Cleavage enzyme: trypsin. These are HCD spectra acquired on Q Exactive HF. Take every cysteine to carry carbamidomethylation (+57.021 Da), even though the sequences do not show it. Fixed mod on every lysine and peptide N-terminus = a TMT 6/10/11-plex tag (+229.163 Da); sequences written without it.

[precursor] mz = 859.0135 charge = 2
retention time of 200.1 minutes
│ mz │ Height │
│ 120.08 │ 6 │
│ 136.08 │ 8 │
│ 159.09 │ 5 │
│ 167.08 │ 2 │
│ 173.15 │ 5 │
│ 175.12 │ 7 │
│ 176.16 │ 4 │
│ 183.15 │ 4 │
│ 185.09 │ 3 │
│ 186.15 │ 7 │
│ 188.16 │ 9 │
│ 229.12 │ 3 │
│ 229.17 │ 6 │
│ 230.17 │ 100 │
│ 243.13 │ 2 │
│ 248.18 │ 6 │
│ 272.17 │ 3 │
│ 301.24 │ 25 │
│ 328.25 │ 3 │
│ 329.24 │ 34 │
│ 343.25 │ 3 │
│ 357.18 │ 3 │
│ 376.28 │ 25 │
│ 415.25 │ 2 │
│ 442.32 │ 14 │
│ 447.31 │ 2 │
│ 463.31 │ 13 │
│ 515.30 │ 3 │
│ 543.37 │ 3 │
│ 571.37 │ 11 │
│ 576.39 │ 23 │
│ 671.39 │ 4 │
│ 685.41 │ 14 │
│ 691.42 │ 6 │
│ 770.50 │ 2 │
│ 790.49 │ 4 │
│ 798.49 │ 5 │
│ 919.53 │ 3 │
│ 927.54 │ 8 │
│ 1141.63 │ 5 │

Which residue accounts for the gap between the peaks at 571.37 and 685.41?
Spacing 114.04 -> asparagine (N), residue mass 114.04.

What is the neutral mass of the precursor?
With 1.00728 as the proton mass, (m/z − 1.00728) × 2 = 1716.012 Da.

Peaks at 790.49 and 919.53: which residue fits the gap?
The gap equals 129.04 and corresponds to glutamate (E), which has a residue mass of 129.04.

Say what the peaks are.
376.28: y1
463.31: y2
576.39: y3
691.42: y4
790.49: y5
919.53: y6
329.24: b1
442.32: b2
571.37: b3
685.41: b4
798.49: b5
927.54: b6
1141.63: b8
301.24: a1
543.37: a3
770.50: a5
229.12: EV internal
243.13: LE internal
357.18: LEN internal
230.17: intact tag

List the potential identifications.
* VLENLEVDLSK | firm, 99%